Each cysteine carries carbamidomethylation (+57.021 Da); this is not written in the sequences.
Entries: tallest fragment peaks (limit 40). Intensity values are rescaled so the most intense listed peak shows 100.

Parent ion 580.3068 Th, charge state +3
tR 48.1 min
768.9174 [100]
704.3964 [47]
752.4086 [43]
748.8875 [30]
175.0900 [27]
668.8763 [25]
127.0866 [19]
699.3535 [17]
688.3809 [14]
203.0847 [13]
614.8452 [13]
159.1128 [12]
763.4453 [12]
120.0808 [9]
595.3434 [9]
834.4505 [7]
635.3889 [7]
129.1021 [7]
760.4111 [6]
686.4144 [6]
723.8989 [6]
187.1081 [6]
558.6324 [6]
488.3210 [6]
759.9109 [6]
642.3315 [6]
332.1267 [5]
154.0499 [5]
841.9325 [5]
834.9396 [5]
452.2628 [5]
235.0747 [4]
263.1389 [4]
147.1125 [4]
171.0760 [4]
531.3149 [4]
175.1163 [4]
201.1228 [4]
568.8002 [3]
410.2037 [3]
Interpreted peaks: 175.1163 [y1], 488.3210 [y4], 635.3889 [y5], 763.4453 [y7], 531.3149 [y10(2+)], 595.3434 [y11(2+)], 668.8763 [y12(2+)], 704.3964 [y13(2+)], 768.9174 [y14(2+)], 203.0847 [b2], 332.1267 [b3], 759.9109 [y14-H2O(2+)], 760.4111 [y14-NH3(2+)], 175.0900 [a2], 201.1228 [int(SL)], 120.0808 [F immonium]
Shortlist:
* AMEAFQRAAGAFSLLR (99%)
Mods: none; Molecular formula: C77H123N23O21S; Theoretical neutral mass: 1737.8985 Da; Share of listed intensity explained: 55%

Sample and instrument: MS/MS fragmentation: HCD. The peptides are synthetic standards.